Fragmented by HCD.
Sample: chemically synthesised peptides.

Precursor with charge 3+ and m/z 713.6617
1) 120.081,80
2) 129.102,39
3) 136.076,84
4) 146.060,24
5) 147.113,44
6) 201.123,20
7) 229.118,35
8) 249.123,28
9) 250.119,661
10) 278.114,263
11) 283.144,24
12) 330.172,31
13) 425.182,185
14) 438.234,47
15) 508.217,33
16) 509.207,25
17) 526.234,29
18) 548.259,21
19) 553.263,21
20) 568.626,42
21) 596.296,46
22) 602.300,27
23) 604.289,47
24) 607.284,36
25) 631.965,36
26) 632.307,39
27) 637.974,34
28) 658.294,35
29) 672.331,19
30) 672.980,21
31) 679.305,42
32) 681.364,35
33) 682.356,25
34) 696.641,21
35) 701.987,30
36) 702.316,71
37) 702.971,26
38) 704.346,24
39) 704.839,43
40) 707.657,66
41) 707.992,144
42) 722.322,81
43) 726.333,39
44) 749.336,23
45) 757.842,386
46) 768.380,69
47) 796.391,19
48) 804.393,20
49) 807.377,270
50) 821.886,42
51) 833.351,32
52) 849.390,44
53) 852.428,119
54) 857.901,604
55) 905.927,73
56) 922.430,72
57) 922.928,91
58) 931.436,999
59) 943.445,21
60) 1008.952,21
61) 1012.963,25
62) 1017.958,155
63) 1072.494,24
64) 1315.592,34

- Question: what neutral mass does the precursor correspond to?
  Applying (m/z − 1.00728) × 3 yields 2137.963 Da.

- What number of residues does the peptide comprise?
  17 residues in total.

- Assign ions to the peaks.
  y1 (147.113) | y3 (438.234) | y4 (553.263) | y5 (681.364) | y6 (796.391) | y7 (943.445) | y8 (1072.494) | y10 (1315.592) | y10++ (658.294) | y11++ (722.322) | y12++ (757.842) | y13++ (807.377) | y14++ (857.901) | y15++ (931.436) | y16++ (1012.963) | b2 (278.114) | b3 (425.182) | b4 (526.234) | y1-H2O (129.102) | y12-NH3++ (749.336) | y14-NH3++ (849.390) | y15-H2O++ (922.430) | y15-NH3++ (922.928) | b4-H2O (508.217) | b4-NH3 (509.207) | b5-H2O (607.284) | b6-NH3 (679.305) | a2 (250.119) | prec-H2O+++ (707.657) | prec-NH3+++ (707.992) | internal TV (201.123) | internal FT (249.123) | imm. F (120.081) | imm. Y (136.076)

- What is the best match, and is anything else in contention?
    NYFTVAQNEEFDKDYQK, probability 99%